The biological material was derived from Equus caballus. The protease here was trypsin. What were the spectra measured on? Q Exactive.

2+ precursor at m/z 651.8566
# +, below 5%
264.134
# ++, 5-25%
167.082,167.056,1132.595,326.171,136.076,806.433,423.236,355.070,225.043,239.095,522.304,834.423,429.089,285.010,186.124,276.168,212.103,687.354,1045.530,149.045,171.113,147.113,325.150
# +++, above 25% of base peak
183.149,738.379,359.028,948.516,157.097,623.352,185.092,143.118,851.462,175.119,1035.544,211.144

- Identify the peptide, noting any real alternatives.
  GIPSPIDTVFTR
Probability: 0.99

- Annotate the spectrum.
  {"143.118": "a2", "157.097": "internal-PS-CO", "167.082": "internal-PS-H2O", "171.113": "b2", "175.119": "y1", "183.149": "internal-IP-CO", "185.092": "internal-PS", "211.144": "internal-IP", "276.168": "y2", "326.171": "internal-PID", "423.236": "y3", "522.304": "y4", "623.352": "y5", "738.379": "y6", "851.462": "y7", "948.516": "y8", "1035.544": "y9", "1132.595": "y10"}

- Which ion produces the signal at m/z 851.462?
  The ion at m/z 851.462 is y7, corresponding to the last 7 residues (IDTVFTR), charge 1+.

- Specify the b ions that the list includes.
  b2.

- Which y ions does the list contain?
  y1, y2, y3, y4, y5, y6, y7, y8, y9 and y10.

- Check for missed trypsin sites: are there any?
  No, none.